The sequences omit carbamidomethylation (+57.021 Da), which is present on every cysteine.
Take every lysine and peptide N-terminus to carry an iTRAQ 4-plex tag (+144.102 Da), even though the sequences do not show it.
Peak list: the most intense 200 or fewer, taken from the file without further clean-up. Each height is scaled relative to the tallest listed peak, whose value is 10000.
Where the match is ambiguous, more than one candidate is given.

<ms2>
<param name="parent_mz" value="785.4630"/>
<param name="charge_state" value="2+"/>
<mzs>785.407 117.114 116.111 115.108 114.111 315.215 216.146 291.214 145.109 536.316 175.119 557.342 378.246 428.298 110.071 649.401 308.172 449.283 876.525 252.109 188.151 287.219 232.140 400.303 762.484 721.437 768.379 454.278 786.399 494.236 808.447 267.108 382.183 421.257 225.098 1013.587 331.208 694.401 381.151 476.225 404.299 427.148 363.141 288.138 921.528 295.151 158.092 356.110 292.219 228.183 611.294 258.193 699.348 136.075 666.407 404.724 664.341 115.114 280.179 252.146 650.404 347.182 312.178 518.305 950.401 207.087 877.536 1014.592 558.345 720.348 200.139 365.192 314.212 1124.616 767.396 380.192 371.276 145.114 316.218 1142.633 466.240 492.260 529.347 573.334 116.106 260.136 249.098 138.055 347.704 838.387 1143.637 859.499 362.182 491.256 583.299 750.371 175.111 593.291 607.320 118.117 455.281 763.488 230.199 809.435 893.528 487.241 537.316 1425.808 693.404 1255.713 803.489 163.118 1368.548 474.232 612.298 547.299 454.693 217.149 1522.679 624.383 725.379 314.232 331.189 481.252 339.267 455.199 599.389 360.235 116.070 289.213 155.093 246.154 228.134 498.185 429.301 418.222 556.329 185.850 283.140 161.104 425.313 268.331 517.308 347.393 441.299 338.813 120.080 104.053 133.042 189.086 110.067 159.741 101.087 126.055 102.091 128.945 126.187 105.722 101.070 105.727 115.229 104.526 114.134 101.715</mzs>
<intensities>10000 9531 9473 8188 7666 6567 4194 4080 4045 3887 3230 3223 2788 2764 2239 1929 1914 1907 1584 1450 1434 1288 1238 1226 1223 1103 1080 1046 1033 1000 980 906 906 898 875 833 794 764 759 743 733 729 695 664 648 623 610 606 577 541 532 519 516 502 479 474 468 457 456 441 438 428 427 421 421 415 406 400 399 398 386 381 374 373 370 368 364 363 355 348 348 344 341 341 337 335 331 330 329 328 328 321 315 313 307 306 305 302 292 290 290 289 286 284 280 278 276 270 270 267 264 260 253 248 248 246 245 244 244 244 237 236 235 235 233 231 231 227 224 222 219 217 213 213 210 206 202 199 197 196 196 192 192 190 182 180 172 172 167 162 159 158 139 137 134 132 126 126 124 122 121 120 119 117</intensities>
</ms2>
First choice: AVIEHNLLSASK
How sure: very high, 99%
PTMs: only the fixed ones
Calculated mass: 1568.9130 Da
Share of listed intensity explained: 65%
Bond coverage: 11 of 11
From protein: COP9 signalosome complex subunit 4 (Cops4, O88544)
Position in protein: 303-314
Organism: Mus musculus
Measured neutral mass: 1568.911 Da
Order not fixed by the main ion series: none
Matched peaks: y1 at 291.21; y2 at 378.25; y3 at 449.28; y4 at 536.32; y5 at 649.40; y6 at 762.48; y7 at 876.53; y8 at 1013.59; y9 at 1142.63; y10 at 1255.71; b1 at 216.15; b2 at 315.22; b3 at 428.30; b4 at 557.34; b5 at 694.40; b6 at 808.45; b6++ at 404.72; b7 at 921.53; y2-H2O at 360.24; y4-H2O at 518.31; y7-NH3 at 859.50; y9-H2O at 1124.62; a1 at 188.15; a2 at 287.22; a3 at 400.30; a4 at 529.35; a5 at 666.41; a7 at 893.53; int(NL-CO) at 200.14; int(NL) at 228.13; int(EH-H2O) at 249.10; int(HN) at 252.11; int(EH) at 267.11; int(IEH-H2O) at 362.18; int(EHN-H2O) at 363.14; int(HNL) at 365.19; int(IEH) at 380.19; int(EHN) at 381.15; int(IEHN) at 494.24; imm H at 110.07; cleaved tag at 145.11; tag reporter at 114.11; tag reporter at 115.11; tag reporter at 115.11; tag reporter at 116.11; tag reporter at 116.11; tag reporter at 117.11; tag reporter 13C at 118.12; b1 13C at 217.15; y1 13C at 292.22; b2 13C at 316.22; b3 13C at 429.30; y4 13C at 537.32; b4 13C at 558.35; y5 13C at 650.40; y6 13C at 763.49; y7 13C at 877.54; y8 13C at 1014.59; y9 13C at 1143.64

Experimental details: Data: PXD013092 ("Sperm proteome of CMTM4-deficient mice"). Material from Mus musculus was analysed. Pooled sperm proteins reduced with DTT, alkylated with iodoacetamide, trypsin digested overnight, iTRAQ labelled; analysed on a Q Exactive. Conditions of this sample: material: sperm; itraq mix: Cmtm4 knockout and wild type. Digested with trypsin. The peptides were measured on Q Exactive.